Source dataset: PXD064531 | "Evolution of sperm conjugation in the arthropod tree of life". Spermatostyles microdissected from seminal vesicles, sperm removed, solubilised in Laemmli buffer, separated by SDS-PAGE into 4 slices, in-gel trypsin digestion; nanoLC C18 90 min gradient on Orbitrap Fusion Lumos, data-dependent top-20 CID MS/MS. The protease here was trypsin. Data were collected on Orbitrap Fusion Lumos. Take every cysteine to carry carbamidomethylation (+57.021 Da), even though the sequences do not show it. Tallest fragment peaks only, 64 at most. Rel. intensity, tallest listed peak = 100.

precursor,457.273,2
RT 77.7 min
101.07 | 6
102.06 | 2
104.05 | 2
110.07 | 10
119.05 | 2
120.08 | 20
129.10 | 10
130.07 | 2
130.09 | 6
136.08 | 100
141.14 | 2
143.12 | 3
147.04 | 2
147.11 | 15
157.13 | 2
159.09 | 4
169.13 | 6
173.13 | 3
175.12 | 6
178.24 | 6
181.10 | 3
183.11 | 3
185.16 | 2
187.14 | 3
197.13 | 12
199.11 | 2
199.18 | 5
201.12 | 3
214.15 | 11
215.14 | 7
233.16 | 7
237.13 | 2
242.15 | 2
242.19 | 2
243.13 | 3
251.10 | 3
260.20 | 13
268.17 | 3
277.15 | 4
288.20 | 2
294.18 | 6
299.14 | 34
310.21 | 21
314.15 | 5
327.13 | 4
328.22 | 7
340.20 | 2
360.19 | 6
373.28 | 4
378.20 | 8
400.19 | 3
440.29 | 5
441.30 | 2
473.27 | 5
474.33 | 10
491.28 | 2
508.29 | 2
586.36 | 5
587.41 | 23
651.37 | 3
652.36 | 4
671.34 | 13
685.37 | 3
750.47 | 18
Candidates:
1. YYLTLIK, probability 0.99
PTMs: none
Elemental formula: C46H72N8O11
Observed mass: 912.531 Da
Stretches of unproven order: none
Assigned peaks: 129.10 [y1-H2O] | 130.09 [y1-NH3] | 136.08 [imm. Y] | 147.11 [y1] | 187.14 [int(LT-CO)] | 197.13 [int(LT-H2O)] | 215.14 [int(LT)] | 242.19 [y2-H2O] | 260.20 [y2] | 277.15 [int(YL)] | 299.14 [a2] | 310.21 [int(LTL-H2O)] | 327.13 [b2] | 328.22 [int(LTL)] | 360.19 [int(YLT-H2O)] | 373.28 [y3] | 378.20 [int(YLT)] | 474.33 [y4] | 491.28 [int(YLTL)] | 587.41 [y5] | 750.47 [y6]